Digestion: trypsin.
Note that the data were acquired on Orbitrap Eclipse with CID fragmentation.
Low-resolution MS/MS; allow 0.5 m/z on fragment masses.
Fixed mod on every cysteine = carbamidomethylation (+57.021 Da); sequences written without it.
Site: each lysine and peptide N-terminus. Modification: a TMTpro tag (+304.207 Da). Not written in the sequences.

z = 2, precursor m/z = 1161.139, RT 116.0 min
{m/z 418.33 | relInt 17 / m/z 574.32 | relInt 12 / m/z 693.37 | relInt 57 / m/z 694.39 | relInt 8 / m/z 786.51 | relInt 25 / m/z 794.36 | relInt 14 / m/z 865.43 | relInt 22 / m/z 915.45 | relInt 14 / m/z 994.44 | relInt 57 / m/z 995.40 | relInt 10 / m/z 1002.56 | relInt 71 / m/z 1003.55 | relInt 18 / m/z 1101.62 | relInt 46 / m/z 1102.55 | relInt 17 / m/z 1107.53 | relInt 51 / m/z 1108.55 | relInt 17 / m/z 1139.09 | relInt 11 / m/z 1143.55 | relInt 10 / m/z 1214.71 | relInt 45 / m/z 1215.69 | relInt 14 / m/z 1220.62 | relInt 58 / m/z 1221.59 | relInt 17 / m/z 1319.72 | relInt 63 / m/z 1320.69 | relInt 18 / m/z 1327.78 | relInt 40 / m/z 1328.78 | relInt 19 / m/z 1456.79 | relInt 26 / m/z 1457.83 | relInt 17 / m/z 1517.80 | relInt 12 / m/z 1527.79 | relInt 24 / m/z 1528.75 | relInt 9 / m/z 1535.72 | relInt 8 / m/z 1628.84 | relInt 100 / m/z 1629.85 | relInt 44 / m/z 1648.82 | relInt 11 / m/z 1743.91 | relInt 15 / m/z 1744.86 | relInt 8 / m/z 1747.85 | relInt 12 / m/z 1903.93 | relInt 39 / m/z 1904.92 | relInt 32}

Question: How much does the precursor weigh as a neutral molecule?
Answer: Using (m/z − 1.00728) × 2, the mass is 2320.263 Da.

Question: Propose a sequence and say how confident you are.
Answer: LCDTAELLVSELVTNALR
Assignment confidence: high

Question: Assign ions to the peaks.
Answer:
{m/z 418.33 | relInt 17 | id b1+ / m/z 574.32 | relInt 12 | id y5+ / m/z 693.37 | relInt 57 | id b3+ / m/z 694.39 | relInt 8 | id b3+ isotope / m/z 786.51 | relInt 25 | id y7+ / m/z 794.36 | relInt 14 | id b4+ / m/z 865.43 | relInt 22 | id b5+ / m/z 915.45 | relInt 14 | id y8+ / m/z 994.44 | relInt 57 | id b6+ / m/z 995.40 | relInt 10 | id b6+ isotope / m/z 1002.56 | relInt 71 | id y9+ / m/z 1003.55 | relInt 18 | id y9+ isotope / m/z 1101.62 | relInt 46 | id y10+ / m/z 1102.55 | relInt 17 | id y10+ isotope / m/z 1107.53 | relInt 51 | id b7+ / m/z 1108.55 | relInt 17 | id b7+ isotope / m/z 1139.09 | relInt 11 | id none / m/z 1143.55 | relInt 10 | id none / m/z 1214.71 | relInt 45 | id y11+ / m/z 1215.69 | relInt 14 | id y11+ isotope / m/z 1220.62 | relInt 58 | id b8+ / m/z 1221.59 | relInt 17 | id b8+ isotope / m/z 1319.72 | relInt 63 | id b9+ / m/z 1320.69 | relInt 18 | id b9+ isotope / m/z 1327.78 | relInt 40 | id y12+ / m/z 1328.78 | relInt 19 | id y12+ isotope / m/z 1456.79 | relInt 26 | id y13+ / m/z 1457.83 | relInt 17 | id y13+ isotope / m/z 1517.80 | relInt 12 | id b11-H2O+ / m/z 1527.79 | relInt 24 | id y14+ / m/z 1528.75 | relInt 9 | id y14+ isotope / m/z 1535.72 | relInt 8 | id b11+ / m/z 1628.84 | relInt 100 | id y15+ / m/z 1629.85 | relInt 44 | id y15+ isotope / m/z 1648.82 | relInt 11 | id b12+ / m/z 1743.91 | relInt 15 | id y16+ / m/z 1744.86 | relInt 8 | id y16+ isotope / m/z 1747.85 | relInt 12 | id b13+ / m/z 1903.93 | relInt 39 | id y17+ / m/z 1904.92 | relInt 32 | id y17+ isotope}

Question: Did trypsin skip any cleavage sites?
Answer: Missed sites: 0.

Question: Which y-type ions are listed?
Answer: y5, y7, y8, y9, y10, y11, y12, y13, y14, y15, y16 and y17.

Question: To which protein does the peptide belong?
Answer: Serine phosphatase RsbU, regulator of sigma subunit (KY5_5192, A0A291QEI0), residues 780 to 797.

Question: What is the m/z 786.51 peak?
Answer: Assignment for m/z 786.51: y7+, i.e. the last 7 residues (LVTNALR), charge 1+.